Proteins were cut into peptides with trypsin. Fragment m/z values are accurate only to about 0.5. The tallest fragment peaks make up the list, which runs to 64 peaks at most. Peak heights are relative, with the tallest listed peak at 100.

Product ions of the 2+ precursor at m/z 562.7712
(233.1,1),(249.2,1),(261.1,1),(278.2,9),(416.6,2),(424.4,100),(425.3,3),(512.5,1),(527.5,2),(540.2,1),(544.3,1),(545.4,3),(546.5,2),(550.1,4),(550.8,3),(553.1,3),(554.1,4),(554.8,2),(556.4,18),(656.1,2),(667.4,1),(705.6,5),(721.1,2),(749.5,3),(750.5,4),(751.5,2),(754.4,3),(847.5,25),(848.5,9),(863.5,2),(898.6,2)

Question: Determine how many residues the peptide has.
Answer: Length: 9 residues.

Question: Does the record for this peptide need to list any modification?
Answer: No, none to report.

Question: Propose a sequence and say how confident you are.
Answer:
1. YNPPIDSYR - 95%

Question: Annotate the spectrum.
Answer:
b2-NH3: 261.1
b2: 278.2
y7^2: 424.4
y3: 425.3
y6: 750.5
y6 iso1: 751.5
y7: 847.5
y7 iso1: 848.5

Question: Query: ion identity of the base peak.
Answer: m/z 424.4 is assigned as y7^2, that is, the last 7 residues (PPIDSYR), charge 2+.

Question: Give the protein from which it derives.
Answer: Mitochondrial carrier-like protein 2 (A0A8W8MVH8), residues 291 to 299 (not unique: other genes encoding it, 2).